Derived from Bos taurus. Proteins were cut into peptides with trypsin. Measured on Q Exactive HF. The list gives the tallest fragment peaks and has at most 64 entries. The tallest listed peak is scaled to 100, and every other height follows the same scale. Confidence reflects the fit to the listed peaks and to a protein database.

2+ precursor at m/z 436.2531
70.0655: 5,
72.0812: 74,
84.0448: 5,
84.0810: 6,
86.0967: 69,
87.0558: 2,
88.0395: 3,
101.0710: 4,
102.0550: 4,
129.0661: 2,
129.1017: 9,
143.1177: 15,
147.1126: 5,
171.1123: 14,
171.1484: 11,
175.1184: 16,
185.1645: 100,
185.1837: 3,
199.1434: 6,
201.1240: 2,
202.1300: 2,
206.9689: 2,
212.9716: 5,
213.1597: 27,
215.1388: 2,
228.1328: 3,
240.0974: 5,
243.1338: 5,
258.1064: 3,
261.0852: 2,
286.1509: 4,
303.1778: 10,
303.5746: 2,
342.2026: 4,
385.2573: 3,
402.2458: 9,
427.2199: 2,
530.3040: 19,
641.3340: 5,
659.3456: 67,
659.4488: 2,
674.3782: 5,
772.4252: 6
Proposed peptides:
#1 VIEQVQR, 99%
Formula: C37H66N12O12
Calculated mass: 870.4923 Da
Precursor mass error: -0.8 ppm
Explained intensity: 81%
Bonds covered: 6 of 6
Source protein: Fibrinogen alpha chain (FGA, P02672)
Taxon: Bos taurus
Observed mass: 870.492 Da
Residues the ladder does not order: none
Fragment matches:
70.0655: 5 <?>,
72.0812: 74 <imm. V>,
84.0448: 5 <imm. E-H2O>,
84.0810: 6 <?>,
86.0967: 69 <imm. L/I>,
87.0558: 2 <?>,
88.0395: 3 <?>,
101.0710: 4 <imm. Q>,
102.0550: 4 <imm. E>,
129.0661: 2 <?>,
129.1017: 9 <?>,
143.1177: 15 <?>,
147.1126: 5 <?>,
171.1123: 14 <?>,
171.1484: 11 <?>,
175.1184: 16 <y1>,
185.1645: 100 <a2>,
185.1837: 3 <?>,
199.1434: 6 <?>,
201.1240: 2 <?>,
202.1300: 2 <?>,
206.9689: 2 <?>,
212.9716: 5 <?>,
213.1597: 27 <b2>,
215.1388: 2 <internal IE-CO>,
228.1328: 3 <internal QV>,
240.0974: 5 <internal EQ-H2O>,
243.1338: 5 <internal IE>,
258.1064: 3 <internal EQ>,
261.0852: 2 <?>,
286.1509: 4 <y2-NH3>,
303.1778: 10 <y2>,
303.5746: 2 <?>,
342.2026: 4 <b3>,
385.2573: 3 <?>,
402.2458: 9 <y3>,
427.2199: 2 <?>,
530.3040: 19 <y4>,
641.3340: 5 <y5-H2O>,
659.3456: 67 <y5>,
659.4488: 2 <?>,
674.3782: 5 <?>,
772.4252: 6 <y6>